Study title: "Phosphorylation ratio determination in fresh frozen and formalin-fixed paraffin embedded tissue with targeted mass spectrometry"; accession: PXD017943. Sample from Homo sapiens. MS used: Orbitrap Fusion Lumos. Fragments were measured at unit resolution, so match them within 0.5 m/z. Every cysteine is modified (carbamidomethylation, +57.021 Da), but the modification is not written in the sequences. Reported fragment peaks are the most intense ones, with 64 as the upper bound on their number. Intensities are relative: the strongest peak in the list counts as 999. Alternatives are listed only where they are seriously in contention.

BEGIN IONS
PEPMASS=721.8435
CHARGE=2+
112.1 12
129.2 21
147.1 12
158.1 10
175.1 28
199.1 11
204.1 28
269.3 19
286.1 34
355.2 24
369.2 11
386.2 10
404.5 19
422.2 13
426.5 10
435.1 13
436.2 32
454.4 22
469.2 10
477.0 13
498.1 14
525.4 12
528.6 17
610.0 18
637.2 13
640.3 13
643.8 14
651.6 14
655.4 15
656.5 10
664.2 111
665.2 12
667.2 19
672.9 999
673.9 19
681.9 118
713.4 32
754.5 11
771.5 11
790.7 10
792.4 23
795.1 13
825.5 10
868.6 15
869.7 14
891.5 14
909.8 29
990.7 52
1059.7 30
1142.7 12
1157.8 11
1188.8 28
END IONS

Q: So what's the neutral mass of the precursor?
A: It comes to 1441.672 Da, via (m/z − 1.00728) × 2.

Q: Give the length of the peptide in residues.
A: Length: 11 residues.

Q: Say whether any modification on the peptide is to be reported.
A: Yes, namely phosphorylation on S3.

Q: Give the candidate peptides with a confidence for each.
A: RES[Phospho]VVNLENFR (99%)

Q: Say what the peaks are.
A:
175.1,y1
436.2,y3
792.4,y6
990.7,y8
286.1,b2
1059.7,y9-H3PO4
1188.8,y10-H3PO4
355.2,b3-H3PO4
454.4,b4-H3PO4
129.2,a1
672.9,p-H3PO4²⁺

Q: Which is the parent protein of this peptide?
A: Death-associated protein kinase 2 (DAPK2, Q9UIK4), residues 297 to 307.

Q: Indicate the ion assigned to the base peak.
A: m/z 672.9 is due to p-H3PO4²⁺, that is, the whole peptide after loss of phosphoric acid.

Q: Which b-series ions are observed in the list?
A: b2.

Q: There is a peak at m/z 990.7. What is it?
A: m/z 990.7 is labelled y8, which refers to the last 8 residues (VVNLENFR), charge 1+.